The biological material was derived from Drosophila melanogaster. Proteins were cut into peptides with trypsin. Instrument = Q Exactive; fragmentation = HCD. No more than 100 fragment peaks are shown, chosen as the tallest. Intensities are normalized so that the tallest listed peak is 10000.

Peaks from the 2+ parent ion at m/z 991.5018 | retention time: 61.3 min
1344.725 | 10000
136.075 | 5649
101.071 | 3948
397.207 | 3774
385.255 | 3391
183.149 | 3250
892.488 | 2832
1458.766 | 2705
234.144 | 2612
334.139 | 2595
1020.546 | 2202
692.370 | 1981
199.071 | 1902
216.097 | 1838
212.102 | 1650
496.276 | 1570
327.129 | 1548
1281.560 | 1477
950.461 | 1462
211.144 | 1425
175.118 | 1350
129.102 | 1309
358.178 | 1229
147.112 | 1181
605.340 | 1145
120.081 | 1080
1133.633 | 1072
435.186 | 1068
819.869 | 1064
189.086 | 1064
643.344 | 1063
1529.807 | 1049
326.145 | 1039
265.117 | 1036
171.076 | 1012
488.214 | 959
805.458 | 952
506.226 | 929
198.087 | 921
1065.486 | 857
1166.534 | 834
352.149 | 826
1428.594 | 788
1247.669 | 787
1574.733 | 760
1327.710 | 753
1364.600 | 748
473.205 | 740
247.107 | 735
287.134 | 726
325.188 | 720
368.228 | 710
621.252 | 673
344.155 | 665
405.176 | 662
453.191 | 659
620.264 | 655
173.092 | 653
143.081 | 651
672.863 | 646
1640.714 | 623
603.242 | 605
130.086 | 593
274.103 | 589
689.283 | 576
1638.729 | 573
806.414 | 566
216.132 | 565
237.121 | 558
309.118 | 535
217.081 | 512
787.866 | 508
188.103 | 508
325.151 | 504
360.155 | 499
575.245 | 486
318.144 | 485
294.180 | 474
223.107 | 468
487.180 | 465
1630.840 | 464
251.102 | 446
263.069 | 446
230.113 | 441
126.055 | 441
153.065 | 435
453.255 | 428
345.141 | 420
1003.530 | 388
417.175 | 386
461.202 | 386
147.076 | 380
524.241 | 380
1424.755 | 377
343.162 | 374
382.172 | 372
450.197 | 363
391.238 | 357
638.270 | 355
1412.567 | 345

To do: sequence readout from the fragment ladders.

Precursor m/z 991.5018, charge 2+, neutral mass 1980.989 Da.

Take water plus a proton (19.018) as the start and read the y series from the C-terminus:
y1 175.118: +156.100 = R
y3 385.255: +210.137 = a gap that fits L/I + P (order open)
y5 605.340: +220.085 = a gap that fits G + Y (order open)
y6 692.370: +87.030 = S
y7 805.458: +113.088 = L/I
y8 892.488: +87.030 = S
y9 1020.546: +128.058 = Q
y10 1133.633: +113.087 = L/I
y11 1247.669: +114.036 = N
y12 1344.725: +97.056 = P
y13 1458.766: +114.041 = N
y14 1529.807: +71.041 = A
y15 1630.840: +101.033 = T
Gap from the last y ion to MH+: 351.16 = a gap (residues unknown)

b series, N-terminal end first, starting from the mass of a proton (1.007):
b2 189.086: +188.079 = a gap that fits G + M, or S + T (order open)
b3 352.149: +163.063 = Y
b4 453.191: +101.042 = T
b5 524.241: +71.050 = A
b6 638.270: +114.029 = N

Together the steps give [gap 188.079]YTANPNLQSLS[gap 220.085][gap 210.137]R, with each open stretch written as its mass. L stands for leucine or isoleucine, which have the same mass.

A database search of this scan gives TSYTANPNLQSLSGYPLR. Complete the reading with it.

The gap of 188.079 is TS, calculated 188.080.
The gap of 220.085 is GY, calculated 220.085.
The gap of 210.137 is PL, calculated 210.137.
The peptide's calculated mass is 1980.991 Da.

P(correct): 0.99
Matched peaks:
- 175.118: y1
- 385.255: y3
- 605.340: y5
- 692.370: y6
- 805.458: y7
- 892.488: y8
- 1020.546: y9
- 1133.633: y10
- 1247.669: y11
- 1344.725: y12
- 672.863: y12++
- 1458.766: y13
- 1529.807: y14
- 1630.840: y15
- 189.086: b2
- 352.149: b3
- 453.191: b4
- 524.241: b5
- 638.270: b6
- 368.228: y3-NH3
- 1003.530: y9-NH3
- 1327.710: y12-NH3
- 171.076: b2-H2O
- 334.139: b3-H2O
- 435.186: b4-H2O
- 506.226: b5-H2O
- 620.264: b6-H2O
- 621.252: b6-NH3
- 173.092: internal TA
- 183.149: internal PL-CO
- 188.103: internal QS-CO
- 198.087: internal QS-H2O
- 211.144: internal PL
- 212.102: internal NP
- 216.097: internal QS
- 223.107: internal SY-CO
- 237.121: internal YT-CO
- 247.107: internal YT-H2O
- 251.102: internal SY
- 265.117: internal YT
- 287.134: internal TAN
- 318.144: internal GYP
- 325.188: internal PNL
- 326.145: internal NPN
- 405.176: internal SGYP
- 450.197: internal YTAN
- 101.071: immonium Q
- 136.075: immonium Y